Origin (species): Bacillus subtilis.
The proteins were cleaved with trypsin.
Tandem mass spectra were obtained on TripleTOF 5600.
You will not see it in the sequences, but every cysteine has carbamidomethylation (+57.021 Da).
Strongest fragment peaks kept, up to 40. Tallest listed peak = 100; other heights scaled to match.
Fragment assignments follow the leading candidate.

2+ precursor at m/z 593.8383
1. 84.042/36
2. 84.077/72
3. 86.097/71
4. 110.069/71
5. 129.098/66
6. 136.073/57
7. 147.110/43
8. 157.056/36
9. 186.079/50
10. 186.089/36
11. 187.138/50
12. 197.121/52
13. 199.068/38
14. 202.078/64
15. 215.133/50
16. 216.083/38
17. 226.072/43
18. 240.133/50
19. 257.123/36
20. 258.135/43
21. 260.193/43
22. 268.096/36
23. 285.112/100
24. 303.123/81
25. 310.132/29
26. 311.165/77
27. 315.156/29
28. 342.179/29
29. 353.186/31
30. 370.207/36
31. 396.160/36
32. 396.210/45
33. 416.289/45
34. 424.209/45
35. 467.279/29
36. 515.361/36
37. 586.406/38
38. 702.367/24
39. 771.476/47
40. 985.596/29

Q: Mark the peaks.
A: 147.11 (y1), 260.19 (y2), 416.29 (y4), 515.36 (y5), 771.48 (y8), 985.60 (y10), 86.10 (immonium L/I)

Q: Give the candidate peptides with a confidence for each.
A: SNTLANAVGVLK (0.99)

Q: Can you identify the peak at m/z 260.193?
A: The peak at m/z 260.193 belongs to y2, i.e. the last 2 residues (LK), charge 1+.

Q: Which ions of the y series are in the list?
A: y1, y2, y4, y5, y8 and y10.

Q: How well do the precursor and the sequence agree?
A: The theoretical m/z is 593.8431, which gives an error of -8.2 ppm.

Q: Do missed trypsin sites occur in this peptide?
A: None present.